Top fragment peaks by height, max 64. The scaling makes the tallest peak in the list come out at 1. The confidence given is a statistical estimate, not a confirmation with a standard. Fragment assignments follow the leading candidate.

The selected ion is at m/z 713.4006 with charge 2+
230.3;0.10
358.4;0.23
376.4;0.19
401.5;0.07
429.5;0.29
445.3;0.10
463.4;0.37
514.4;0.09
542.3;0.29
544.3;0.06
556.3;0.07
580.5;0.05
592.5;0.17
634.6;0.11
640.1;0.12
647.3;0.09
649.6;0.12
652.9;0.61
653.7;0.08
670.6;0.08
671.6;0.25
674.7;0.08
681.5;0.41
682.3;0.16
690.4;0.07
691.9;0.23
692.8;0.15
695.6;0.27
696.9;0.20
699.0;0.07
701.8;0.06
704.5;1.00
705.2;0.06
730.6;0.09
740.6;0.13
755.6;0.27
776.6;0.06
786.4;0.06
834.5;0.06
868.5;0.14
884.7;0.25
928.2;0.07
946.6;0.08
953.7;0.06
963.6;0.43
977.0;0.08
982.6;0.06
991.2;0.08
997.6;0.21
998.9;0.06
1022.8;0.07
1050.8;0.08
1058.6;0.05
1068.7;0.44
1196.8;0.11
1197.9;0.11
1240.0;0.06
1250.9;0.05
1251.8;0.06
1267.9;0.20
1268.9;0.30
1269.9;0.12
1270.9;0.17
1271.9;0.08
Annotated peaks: y(1) (376.4), y(2) (463.4), y(3) (592.5), y(4) (755.6), y(5) (884.7), y(6) (997.6), y(7) (1068.7), b(1) (358.4), b(2) (429.5), b(4) (671.6), b(5) (834.5), b(6) (963.6), b(6)-NH3 (946.6), a(2) (401.5), a(3) (514.4), p-H2O(2+) (704.5)
Best hit: (+229.16)-QALEYESK(+229.16) (prob. 0.99)
Chemical formula: C58[13C]8H106N12[15N]2O20
Monoisotopic mass: 1424.7917 Da
Order taken from the database: none

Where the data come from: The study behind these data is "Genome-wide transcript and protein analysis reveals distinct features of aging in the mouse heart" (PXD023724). Source organism: Mus musculus. Sample details: strain: Diversity Outbred; material: heart; mixed in run: 10 mice of ages 6, 12 and 18 months, both sexes. The digest was prepared with trypsin. MS instrument: Orbitrap Fusion | fragmentation: CID. Fragment masses are of low resolution, good to about 0.5 m/z.